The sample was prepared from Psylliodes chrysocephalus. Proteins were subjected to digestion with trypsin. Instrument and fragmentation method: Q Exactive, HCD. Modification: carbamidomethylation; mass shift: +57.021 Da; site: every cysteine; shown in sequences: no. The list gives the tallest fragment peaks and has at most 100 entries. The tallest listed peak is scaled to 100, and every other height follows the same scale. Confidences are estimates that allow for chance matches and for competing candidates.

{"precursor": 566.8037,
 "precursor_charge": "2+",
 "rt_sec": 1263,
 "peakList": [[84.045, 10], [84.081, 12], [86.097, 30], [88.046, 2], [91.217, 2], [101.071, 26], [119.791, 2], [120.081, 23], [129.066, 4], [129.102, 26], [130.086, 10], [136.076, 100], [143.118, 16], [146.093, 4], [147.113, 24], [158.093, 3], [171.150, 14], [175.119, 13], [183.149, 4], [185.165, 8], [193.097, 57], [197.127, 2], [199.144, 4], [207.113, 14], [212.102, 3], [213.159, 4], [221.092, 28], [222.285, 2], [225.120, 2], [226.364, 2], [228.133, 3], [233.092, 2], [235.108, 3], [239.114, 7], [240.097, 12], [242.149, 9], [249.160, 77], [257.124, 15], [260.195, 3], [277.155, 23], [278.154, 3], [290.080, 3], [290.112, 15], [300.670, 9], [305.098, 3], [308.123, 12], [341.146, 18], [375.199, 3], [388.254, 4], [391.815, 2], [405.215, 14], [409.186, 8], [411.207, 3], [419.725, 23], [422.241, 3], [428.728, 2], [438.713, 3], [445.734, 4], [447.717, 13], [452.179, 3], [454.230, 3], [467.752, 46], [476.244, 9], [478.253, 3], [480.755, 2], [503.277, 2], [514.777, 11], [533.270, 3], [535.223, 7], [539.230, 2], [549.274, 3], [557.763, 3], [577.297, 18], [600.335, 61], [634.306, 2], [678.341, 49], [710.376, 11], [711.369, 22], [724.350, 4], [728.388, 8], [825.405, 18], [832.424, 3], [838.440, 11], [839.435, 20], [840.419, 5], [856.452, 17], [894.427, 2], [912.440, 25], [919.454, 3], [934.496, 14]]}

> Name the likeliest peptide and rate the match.
* YLQQPDQIK, probability 99%

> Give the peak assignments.
Imm-Q-NH3 = 84.045, Imm-K-NH3 = 84.081, Imm-L/I = 86.097, Imm-Q = 101.071, y1-H2O = 129.102, y1-NH3 = 130.086, Imm-Y = 136.076, y1 = 147.113, int LQ = 242.149, a2 = 249.160, int QQ = 257.124, y2 = 260.195, b2 = 277.155, y5²⁺ = 300.670, int QPD = 341.146, y3 = 388.254, b3 = 405.215, y7-H2O²⁺ = 419.725, y7²⁺ = 428.728, int PDQI = 454.230, y4 = 503.277, b4 = 533.270, y5 = 600.335, y6-H2O = 710.376, y6-NH3 = 711.369, y6 = 728.388, y7-H2O = 838.440, y7-NH3 = 839.435, y7 = 856.452